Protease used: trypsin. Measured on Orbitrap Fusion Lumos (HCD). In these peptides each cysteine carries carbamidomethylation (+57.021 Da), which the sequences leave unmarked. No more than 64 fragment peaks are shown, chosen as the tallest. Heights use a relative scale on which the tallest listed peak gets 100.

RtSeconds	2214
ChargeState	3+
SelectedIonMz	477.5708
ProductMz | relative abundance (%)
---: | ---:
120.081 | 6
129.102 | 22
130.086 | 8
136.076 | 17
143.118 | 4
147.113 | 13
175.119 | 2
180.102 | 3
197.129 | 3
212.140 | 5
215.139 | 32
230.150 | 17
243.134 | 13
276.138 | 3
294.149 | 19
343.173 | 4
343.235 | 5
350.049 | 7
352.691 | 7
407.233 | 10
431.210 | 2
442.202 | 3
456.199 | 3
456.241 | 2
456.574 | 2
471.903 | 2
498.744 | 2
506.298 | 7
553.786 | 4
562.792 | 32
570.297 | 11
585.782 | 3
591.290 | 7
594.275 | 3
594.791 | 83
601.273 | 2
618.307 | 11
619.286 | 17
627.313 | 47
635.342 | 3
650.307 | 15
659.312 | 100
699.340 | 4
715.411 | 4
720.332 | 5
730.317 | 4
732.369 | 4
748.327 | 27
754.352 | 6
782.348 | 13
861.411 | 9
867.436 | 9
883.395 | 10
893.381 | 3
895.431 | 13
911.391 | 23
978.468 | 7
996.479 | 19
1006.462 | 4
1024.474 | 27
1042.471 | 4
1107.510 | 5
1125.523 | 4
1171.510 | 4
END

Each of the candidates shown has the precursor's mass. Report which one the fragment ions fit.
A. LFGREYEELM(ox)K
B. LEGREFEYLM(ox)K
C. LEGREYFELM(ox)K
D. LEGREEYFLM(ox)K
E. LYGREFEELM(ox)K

Choose B, LEGREFEYLM(ox)K.

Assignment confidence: near certain, 99%
Annotation: 147.11: y1 | 294.15: y2 | 407.23: y3 | 570.30: y4 | 699.34: y5 | 594.79: y9^2 | 659.31: y10^2 | 243.13: b2 | 732.37: b6 | 861.41: b7 | 431.21: b7^2 | 1024.47: b8 | 129.10: y1-H2O | 130.09: y1-NH3 | 230.15: y2-CH4SO | 276.14: y2-H2O | 343.24: y3-CH4SO | 506.30: y4-CH4SO | 635.34: y5-CH4SO | 562.79: y9-CH4SO^2 | 585.78: y9-H2O^2 | 627.31: y10-CH4SO^2 | 650.31: y10-H2O^2 | 1006.46: b8-H2O | 215.14: a2 | 996.48: a8 | 456.24: prec-CH4SO^3 | 343.17: internal EGR | 120.08: Imm-F | 136.08: Imm-Y | 456.57: prec-CH4SO^3 13C